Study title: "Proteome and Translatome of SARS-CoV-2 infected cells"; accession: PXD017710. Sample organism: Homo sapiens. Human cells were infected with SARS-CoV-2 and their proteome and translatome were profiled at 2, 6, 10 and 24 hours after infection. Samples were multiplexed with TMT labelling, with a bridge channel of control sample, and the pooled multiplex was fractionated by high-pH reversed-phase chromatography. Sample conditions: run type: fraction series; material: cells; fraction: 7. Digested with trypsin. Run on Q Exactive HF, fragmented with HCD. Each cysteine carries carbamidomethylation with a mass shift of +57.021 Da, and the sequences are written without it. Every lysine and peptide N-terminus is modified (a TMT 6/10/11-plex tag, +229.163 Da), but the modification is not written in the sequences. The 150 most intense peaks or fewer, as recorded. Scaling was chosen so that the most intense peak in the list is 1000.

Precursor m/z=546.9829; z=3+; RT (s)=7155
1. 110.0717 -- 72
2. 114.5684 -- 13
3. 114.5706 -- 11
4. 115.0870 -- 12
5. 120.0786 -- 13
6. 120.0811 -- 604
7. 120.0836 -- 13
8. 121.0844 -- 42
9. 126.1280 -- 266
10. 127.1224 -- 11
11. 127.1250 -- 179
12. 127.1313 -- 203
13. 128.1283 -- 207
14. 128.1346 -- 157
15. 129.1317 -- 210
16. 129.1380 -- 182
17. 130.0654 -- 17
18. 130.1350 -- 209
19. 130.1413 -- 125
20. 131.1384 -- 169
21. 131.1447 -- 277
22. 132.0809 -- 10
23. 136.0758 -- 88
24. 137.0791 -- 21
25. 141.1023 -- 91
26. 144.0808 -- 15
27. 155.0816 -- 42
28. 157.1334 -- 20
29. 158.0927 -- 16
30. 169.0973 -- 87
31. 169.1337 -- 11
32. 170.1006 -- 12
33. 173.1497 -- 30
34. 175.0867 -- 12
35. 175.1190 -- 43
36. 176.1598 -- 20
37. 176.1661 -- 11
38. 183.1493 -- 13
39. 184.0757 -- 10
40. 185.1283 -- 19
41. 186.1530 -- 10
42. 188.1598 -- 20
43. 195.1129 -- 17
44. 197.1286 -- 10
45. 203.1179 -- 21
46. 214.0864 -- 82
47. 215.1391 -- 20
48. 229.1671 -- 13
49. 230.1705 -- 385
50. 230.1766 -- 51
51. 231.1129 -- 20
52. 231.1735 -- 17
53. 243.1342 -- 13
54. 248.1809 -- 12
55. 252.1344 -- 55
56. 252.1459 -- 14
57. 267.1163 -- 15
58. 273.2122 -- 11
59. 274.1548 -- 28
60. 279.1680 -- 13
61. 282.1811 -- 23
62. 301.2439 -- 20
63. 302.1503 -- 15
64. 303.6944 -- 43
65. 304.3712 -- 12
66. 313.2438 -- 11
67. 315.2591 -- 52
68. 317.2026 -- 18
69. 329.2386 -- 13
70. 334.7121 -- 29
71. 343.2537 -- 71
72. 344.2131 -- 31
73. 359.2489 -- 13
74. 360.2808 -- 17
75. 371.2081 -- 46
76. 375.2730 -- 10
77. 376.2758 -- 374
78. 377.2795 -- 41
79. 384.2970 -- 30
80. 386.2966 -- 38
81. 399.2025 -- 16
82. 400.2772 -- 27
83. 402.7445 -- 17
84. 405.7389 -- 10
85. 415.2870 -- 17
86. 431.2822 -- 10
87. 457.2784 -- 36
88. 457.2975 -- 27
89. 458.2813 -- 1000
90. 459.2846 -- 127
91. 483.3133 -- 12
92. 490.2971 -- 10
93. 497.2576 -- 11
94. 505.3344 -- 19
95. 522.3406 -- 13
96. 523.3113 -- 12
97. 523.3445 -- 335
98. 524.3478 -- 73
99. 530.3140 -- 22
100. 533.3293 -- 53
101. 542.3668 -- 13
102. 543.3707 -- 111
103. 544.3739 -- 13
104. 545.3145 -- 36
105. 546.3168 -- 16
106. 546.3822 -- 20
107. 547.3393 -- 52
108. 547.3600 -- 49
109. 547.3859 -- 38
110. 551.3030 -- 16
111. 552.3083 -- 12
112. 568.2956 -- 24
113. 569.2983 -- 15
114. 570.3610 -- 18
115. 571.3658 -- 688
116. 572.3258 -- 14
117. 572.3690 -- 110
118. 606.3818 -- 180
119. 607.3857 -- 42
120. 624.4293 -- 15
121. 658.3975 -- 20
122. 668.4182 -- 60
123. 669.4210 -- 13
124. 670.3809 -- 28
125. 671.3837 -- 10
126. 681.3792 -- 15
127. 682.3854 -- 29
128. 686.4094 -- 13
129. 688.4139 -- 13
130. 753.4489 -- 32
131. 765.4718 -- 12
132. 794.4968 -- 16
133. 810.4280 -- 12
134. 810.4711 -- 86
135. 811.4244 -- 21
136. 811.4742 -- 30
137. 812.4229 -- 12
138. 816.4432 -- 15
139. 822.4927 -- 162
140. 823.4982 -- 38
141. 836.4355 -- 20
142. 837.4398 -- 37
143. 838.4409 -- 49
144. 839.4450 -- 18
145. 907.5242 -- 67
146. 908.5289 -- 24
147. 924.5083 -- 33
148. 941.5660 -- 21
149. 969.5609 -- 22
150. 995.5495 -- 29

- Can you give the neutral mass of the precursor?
  Evaluating 3 × (m/z − 1.00728) gives 1637.927 Da.

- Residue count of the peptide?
  The peptide is 10 residues long.

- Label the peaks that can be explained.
  m/z 376.2758: y1
m/z 523.3445: y2
m/z 670.3809: y3
m/z 343.2537: b1
m/z 458.2813: b2
m/z 571.3658: b3
m/z 668.4182: b4
m/z 765.4718: b5
m/z 822.4927: b6
m/z 969.5609: b7
m/z 359.2489: y1-17
m/z 505.3344: y2-18
m/z 606.3818: y3-64
m/z 753.4489: y4-64
m/z 810.4711: y5-64
m/z 907.5242: y6-64
m/z 315.2591: a1
m/z 543.3707: a3
m/z 794.4968: a6
m/z 941.5660: a7
m/z 155.0816: internal-PG
m/z 195.1129: internal-PP
m/z 252.1344: internal-PPG
m/z 302.1503: internal-PGF
m/z 399.2025: internal-PPGF
m/z 120.0811: imm(F)
m/z 230.1705: tag ion
m/z 126.1280: reporter ion
m/z 127.1224: reporter ion
m/z 127.1250: reporter ion
m/z 127.1313: reporter ion
m/z 128.1283: reporter ion
m/z 128.1346: reporter ion
m/z 129.1317: reporter ion
m/z 129.1380: reporter ion
m/z 130.1350: reporter ion
m/z 130.1413: reporter ion
m/z 131.1384: reporter ion
m/z 131.1447: reporter ion
m/z 121.0844: imm(F) iso1
m/z 231.1735: tag ion iso1
m/z 377.2795: y1 iso1
m/z 459.2846: b2 iso1
m/z 524.3478: y2 iso1
m/z 544.3739: a3 iso1
m/z 572.3690: b3 iso1
m/z 607.3857: y3-64 iso1
m/z 669.4210: b4 iso1
m/z 671.3837: y3 iso1
m/z 811.4742: y5-64 iso1
m/z 823.4982: b6 iso1
m/z 908.5289: y6-64 iso1

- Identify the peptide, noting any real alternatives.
  LDLPPGFM[Oxidation]FK
Confidence: 0.99